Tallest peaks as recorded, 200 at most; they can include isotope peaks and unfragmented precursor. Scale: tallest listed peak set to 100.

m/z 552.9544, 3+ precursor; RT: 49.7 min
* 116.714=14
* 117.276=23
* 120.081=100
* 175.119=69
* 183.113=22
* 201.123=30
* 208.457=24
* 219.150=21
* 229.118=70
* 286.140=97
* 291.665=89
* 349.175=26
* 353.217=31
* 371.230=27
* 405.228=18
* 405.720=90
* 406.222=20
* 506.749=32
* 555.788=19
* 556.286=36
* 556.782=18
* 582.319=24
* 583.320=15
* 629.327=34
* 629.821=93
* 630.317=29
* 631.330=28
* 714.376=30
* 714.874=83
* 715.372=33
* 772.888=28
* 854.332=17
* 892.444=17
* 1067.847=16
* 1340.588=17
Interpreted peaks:
- y1 +R, 175.12
- y5, 582.32
- y5(2+), 291.67
- y6(2+) +N[Deamidated], 349.18
- y7(2+) +L, 405.72
- y9(2+) +SD, 506.75
- y10(2+) +V, 556.29
- y11(2+) +F, 629.82
- y13(2+) +GL, 714.87
- b2 +LD, 229.12
- b3 +G, 286.14
- b7-H2O, 714.38
- a2, 201.12
- imm. F, 120.08
- y7(2+) 13C, 406.22
- y10(2+) 13C, 556.78
- y5 13C, 583.32
- y11(2+) 13C, 630.32
- y13(2+) 13C, 715.37
Putative peptide: LDGLFVSDLN[Deamidated]GGHRR, 0.99
Modified residues: deamidation on N10
Elemental formula: C71H113N23O23
Monoisotopic mass: 1655.8380 Da
Precursor error: +2.1 ppm
Order not shown by the fragments: L1-D2, S7-D8, G11-R14

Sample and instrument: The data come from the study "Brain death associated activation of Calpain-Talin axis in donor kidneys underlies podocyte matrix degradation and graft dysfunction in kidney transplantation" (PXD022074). Source species: Homo sapiens. The sample: run type: fraction series; material: kidney cortex biopsy, pooled; fraction: gel slice 01. Proteins were digested with trypsin. What were the spectra measured on? Q Exactive HF.